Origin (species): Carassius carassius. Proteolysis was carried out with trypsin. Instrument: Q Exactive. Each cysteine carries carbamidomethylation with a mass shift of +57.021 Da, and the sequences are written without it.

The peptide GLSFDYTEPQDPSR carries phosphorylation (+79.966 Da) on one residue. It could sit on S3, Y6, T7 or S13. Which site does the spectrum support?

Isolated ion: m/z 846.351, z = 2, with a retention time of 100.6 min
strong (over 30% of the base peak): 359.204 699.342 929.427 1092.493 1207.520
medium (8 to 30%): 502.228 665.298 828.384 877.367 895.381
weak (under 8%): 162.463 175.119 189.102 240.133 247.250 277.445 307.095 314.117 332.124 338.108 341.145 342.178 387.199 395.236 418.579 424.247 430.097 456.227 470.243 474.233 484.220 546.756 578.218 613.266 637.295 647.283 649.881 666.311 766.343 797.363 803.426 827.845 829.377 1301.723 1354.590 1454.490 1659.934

Modified at S3: GLS(ph)FDYTEPQDPSR. When tested against y9 at 1092.493, y10 at 1207.520 and y11 at 1354.590, the placement at S3 holds and the placement at Y6 does not. S3, not T7, is consistent with y8 at 929.427, y9 at 1092.493 and y10 at 1207.520. y3 at 359.204, y6 at 699.342 and y8 at 929.427 can be matched with the modification on S3, but not with it on S13.

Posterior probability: 99%
Peak assignments:
175.119	y1
359.204	y3
474.233	y4
699.342	y6
828.384	y7
929.427	y8
1092.493	y9
546.756	y9^2+
1207.520	y10
1354.590	y11
338.108	b3
342.178	y3-NH3
240.133	b3-H3PO4
387.199	b4-H3PO4
502.228	b5-H3PO4
665.298	b6-H3PO4
766.343	b7-H3PO4
895.381	b8-H3PO4
797.363	precursor-H3PO4^2+
341.145	PQD internal
430.097	S(ph)FD internal